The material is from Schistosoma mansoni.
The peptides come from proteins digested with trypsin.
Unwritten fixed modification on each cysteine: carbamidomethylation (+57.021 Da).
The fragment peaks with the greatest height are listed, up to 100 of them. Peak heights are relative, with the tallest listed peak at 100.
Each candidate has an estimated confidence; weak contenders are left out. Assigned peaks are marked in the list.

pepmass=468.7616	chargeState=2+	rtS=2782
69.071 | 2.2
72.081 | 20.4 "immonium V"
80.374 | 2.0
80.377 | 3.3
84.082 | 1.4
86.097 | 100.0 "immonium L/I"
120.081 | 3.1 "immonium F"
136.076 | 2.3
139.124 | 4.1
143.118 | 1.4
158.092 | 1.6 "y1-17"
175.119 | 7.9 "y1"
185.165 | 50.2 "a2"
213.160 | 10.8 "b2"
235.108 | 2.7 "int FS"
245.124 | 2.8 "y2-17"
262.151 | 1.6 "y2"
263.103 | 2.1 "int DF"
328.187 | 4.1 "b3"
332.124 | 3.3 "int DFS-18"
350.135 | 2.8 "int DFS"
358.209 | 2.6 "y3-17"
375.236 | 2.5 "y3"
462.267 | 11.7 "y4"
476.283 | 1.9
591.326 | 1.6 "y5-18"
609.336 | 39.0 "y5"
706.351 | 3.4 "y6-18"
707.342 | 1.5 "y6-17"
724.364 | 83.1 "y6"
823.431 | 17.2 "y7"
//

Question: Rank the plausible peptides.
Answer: IVDFSLSR
Est. probability: 99%
Lower-ranked matches: nothing close

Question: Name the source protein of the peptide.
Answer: non-specific serine/threonine protein kinase (A0A5K4ELN3), residues 5563 to 5570 (not unique: other genes encoding it, 1).